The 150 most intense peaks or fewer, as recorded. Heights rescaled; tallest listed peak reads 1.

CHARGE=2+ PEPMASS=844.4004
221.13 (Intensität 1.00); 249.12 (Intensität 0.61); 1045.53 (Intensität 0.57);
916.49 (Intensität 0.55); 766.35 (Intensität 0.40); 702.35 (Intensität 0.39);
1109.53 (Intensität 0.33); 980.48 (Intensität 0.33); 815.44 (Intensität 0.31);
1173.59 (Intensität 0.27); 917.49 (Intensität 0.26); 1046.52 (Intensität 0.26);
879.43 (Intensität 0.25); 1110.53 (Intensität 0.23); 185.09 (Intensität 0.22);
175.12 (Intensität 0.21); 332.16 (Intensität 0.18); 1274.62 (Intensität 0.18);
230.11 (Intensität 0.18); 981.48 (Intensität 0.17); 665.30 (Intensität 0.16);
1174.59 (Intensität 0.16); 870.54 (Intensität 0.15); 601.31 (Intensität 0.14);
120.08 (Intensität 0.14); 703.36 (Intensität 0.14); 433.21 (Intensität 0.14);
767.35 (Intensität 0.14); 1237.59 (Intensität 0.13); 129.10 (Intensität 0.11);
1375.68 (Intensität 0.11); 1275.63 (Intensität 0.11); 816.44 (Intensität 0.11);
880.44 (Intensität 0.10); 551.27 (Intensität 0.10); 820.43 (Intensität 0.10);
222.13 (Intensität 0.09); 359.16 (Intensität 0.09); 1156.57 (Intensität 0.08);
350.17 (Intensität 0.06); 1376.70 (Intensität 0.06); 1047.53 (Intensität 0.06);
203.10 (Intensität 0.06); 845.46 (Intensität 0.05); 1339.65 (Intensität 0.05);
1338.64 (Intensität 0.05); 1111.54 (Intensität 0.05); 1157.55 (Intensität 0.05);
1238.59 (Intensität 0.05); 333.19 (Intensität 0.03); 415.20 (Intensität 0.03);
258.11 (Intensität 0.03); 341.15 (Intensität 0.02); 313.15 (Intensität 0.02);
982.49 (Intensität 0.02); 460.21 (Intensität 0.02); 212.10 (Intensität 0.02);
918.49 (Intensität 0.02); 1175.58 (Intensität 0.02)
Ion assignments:
imm. F	120.08
y1	175.12
int(TT-H2O)	185.09
int(TT)	203.10
int(TQ-H2O)	212.10
a2	221.13
a2 13C	222.13
int(TQ)	230.11
b2	249.12
int(QE)	258.11
b3-H2O	332.16
y3	333.19
b3	350.17
int(TQE)	359.16
b4-H2O	433.21
int(TTQE)	460.21
y5	551.27
y6-CH4SO	601.31
y6	665.30
y7-CH4SO	702.35
y7-CH4SO 13C	703.36
y7	766.35
y7 13C	767.35
y8-CH4SO	815.44
y8-CH4SO 13C	816.44
y8	879.43
y8 13C	880.44
y9-CH4SO	916.49
y9-CH4SO 13C	917.49
y9-CH4SO 13C2	918.49
y9	980.48
y9 13C	981.48
y9 13C2	982.49
y10-CH4SO	1045.53
y10	1109.53
y10 13C	1110.53
y10 13C2	1111.54
y11-CH4SO	1173.59
y11-CH4SO 13C	1174.59
y11	1237.59
y11 13C	1238.59
y12	1338.64
y12 13C	1339.65
y13-CH4SO	1375.68
Suggested sequence: TFTTQETLTNAM[Oxidation]SAR, 0.99
Molecular formula: C69H114N20O27S; Share of listed intensity explained: 87%; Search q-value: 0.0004; Protein match: Glucose-6-phosphate isomerase (LMXM_12_0530, E9ANY1); Measured neutral mass: 1686.786 Da; Residues the ladder does not order: T1-F2, A11-M12, S13-A14

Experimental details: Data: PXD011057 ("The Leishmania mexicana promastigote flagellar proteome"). Sample origin: Leishmania mexicana MHOM/GT/2001/U1103. The protein sample was treated with trypsin for digestion. The mass spectrometer was Q Exactive.